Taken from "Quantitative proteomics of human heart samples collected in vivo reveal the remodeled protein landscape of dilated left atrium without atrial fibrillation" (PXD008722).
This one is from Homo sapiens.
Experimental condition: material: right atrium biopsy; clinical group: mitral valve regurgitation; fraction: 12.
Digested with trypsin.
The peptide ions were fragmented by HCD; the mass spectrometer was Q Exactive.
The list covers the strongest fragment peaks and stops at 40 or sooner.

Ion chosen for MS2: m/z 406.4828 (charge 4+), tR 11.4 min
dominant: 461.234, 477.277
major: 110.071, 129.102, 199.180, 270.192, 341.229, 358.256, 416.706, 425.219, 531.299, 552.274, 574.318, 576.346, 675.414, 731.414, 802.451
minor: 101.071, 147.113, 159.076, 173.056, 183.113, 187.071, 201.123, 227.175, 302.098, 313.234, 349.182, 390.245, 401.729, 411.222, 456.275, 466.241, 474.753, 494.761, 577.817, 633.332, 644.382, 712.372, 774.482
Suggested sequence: RLAQDGAHVVVSSRK
Probability correct: 0.99
Elemental formula: C68H119N25O21 | Calculated monoisotopic mass: 1621.9012 Da | Precursor mass error: +0.5 ppm | Bonds covered: 10 of 14 | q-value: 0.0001 | Protein match: Dehydrogenase/reductase SDR family member 4 (DHRS4, Q9BTZ2) | Species: Homo sapiens | Observed mass: 1621.902 Da | Residues whose order the peaks leave open: R1-L2, D5-A7, S13-R14
Peaks accounted for: [(101.071, "immonium Q"), (110.071, "immonium H"), (129.102, "y1-H2O"), (147.113, "y1"), (173.056, "internal-DG"), (270.192, "b2"), (313.234, "a3"), (341.229, "b3"), (390.245, "y3"), (416.706, "b8-NH3++"), (425.219, "b8++"), (456.275, "y8++"), (466.241, "b9-NH3++"), (474.753, "b9++"), (477.277, "y4"), (576.346, "y5"), (577.817, "y11++"), (633.332, "y12-NH3++"), (675.414, "y6"), (712.372, "b7"), (774.482, "y7")]